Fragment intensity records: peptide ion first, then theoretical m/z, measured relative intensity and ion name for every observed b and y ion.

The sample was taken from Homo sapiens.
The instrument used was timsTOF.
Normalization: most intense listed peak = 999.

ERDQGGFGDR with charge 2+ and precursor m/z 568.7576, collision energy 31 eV
286.151	379	b2
347.167	374	y3
401.178	684	b3
494.236	207	y4
529.237	226	b4
551.257	369	y5
586.258	177	b5
608.279	733	y6
643.279	290	b6
736.337	487	y7
790.348	374	b7
847.369	325	b8
851.364	999	y8
962.396	635	b9
1007.465	251	y9

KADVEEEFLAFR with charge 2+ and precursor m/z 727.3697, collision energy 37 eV
315.166	716	b3
414.235	439	b4
506.309	503	y4
543.277	482	b5
653.377	659	y5
672.320	723	b6
782.420	786	y6
801.362	418	b7
911.462	439	y7
948.431	205	b8
1040.505	999	y8
1061.515	290	b9
1139.573	255	y9
1254.600	283	y10
1325.637	298	y11

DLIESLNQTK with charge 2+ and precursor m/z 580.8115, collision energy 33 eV
229.118	419	b2
342.202	558	b3
471.245	309	b4
490.262	617	y4
558.277	367	b5
603.346	500	y5
690.378	588	y6
819.421	999	y7
932.505	353	y8

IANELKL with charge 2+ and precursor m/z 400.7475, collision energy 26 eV
260.197	389	y2
373.281	999	y3
428.214	479	b4
502.324	395	y4
616.366	798	y5
669.393	562	b6
687.404	534	y6

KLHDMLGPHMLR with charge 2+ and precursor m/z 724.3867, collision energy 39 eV
379.245	681	b3
625.313	999	b5
653.355	460	y5
710.377	477	y6
823.461	477	y7
1069.528	150	y9
1206.587	407	y10

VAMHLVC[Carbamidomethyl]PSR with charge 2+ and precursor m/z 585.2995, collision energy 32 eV
262.151	218	y2
359.204	270	y3
439.212	233	b4
519.234	340	y4
552.296	348	b5
618.303	999	y5
651.365	204	b6
731.387	503	y6
811.395	89	b7
868.446	407	y7
999.486	118	y8